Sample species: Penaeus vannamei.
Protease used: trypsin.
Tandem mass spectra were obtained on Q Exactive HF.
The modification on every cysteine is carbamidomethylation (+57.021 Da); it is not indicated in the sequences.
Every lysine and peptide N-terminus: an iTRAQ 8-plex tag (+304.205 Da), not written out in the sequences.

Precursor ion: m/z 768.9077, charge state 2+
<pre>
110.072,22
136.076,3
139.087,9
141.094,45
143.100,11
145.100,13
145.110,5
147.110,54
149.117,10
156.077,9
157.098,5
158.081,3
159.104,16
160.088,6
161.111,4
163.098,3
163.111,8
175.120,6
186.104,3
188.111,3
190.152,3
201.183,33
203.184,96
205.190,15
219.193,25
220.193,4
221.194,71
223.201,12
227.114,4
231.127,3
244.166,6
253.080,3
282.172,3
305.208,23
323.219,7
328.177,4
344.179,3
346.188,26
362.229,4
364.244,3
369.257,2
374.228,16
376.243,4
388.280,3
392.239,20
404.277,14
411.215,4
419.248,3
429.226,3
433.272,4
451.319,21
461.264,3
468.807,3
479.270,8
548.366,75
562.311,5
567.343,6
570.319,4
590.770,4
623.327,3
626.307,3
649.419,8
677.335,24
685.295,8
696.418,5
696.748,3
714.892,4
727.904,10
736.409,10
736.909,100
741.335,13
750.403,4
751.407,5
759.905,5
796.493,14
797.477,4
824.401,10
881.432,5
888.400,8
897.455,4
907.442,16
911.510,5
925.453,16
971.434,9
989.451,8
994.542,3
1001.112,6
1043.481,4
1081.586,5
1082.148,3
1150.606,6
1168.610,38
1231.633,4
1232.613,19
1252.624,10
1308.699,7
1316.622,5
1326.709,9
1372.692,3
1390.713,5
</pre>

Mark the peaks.
451.319 y1, 548.366 y2, 649.419 y3, 796.493 y4, 911.510 y5, 392.239 b1, 479.270 b2, 626.307 b3, 741.335 b4, 888.400 b5, 989.451 b6, 994.542 y6-CH4SO, 461.264 b2-H2O, 562.311 b3-CH4SO, 677.335 b4-CH4SO, 824.401 b5-CH4SO, 925.453 b6-CH4SO, 971.434 b6-H2O, 364.244 a1, 736.909 p-CH4SO^2, 759.905 p-H2O^2

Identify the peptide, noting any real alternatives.
1. SSM(+15.99)DFTPK, probability 99%

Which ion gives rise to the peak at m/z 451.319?
For m/z 451.319, the assignment is y1: the last residue (K), charge 1+.